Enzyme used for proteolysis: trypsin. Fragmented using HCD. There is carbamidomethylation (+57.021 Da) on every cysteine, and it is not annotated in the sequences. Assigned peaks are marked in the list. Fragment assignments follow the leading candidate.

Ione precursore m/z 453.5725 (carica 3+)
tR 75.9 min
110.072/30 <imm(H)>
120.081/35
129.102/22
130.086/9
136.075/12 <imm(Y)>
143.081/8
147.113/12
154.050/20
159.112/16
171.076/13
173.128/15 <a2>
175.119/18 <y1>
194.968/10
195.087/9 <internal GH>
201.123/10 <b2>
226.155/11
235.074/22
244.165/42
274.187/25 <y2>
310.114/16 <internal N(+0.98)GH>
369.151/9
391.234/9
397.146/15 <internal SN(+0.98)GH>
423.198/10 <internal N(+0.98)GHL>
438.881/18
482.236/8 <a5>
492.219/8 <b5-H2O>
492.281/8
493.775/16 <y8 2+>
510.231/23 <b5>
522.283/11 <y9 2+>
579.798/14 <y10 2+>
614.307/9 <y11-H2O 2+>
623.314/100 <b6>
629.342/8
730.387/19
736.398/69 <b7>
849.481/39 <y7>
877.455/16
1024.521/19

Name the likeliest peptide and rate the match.
LSN(+0.98)GHLLGYEVR [0.99]
Probable co-eluting peptide: VSM(+15.99)FFTHTFPK, 3+, precursor 453.22. Ions: y1 147.11, y2 244.17, y3 391.23, y4 492.28, y5 629.34, y6 730.39, y7 877.46, y8 1024.52